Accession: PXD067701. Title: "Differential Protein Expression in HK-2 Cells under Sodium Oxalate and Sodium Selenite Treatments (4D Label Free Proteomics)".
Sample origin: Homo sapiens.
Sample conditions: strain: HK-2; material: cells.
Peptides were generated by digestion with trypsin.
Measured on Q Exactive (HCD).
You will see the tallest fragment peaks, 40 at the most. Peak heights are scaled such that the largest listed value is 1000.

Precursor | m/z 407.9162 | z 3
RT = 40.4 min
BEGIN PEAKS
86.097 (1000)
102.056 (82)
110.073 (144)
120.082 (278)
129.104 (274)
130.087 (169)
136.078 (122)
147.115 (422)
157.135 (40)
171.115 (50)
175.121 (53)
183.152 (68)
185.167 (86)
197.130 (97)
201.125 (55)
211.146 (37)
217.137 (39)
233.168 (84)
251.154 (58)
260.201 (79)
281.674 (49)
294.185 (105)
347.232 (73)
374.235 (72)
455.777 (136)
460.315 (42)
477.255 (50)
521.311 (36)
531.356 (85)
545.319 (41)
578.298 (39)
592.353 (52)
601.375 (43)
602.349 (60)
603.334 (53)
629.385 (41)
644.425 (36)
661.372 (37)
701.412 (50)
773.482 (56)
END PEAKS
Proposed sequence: TPLHEIALSIK [very high, 99%]
Mods: none; Elemental formula: C56H96N14O16; Monoisotopic mass: 1220.7129 Da; Error: +11.4 ppm; Intensity explained: 70%; Bonds covered: 9 of 10; Protein match: ATP-dependent RNA helicase A (DHX9, Q08211); Taxon: Homo sapiens
Labelled peaks:
86.097	immonium L/I
102.056	immonium E
110.073	immonium H
129.104	y1-H2O
130.087	y1-NH3
147.115	y1
171.115	a2
183.152	internal-PL-CO
201.125	internal-LS
211.146	internal-PL
251.154	internal-LH
260.201	y2
294.185	b3-H2O
347.232	y3
374.235	y10+++
455.777	y8++
460.315	y4
531.356	y5
578.298	b5
661.372	internal-PLHEIA
773.482	y7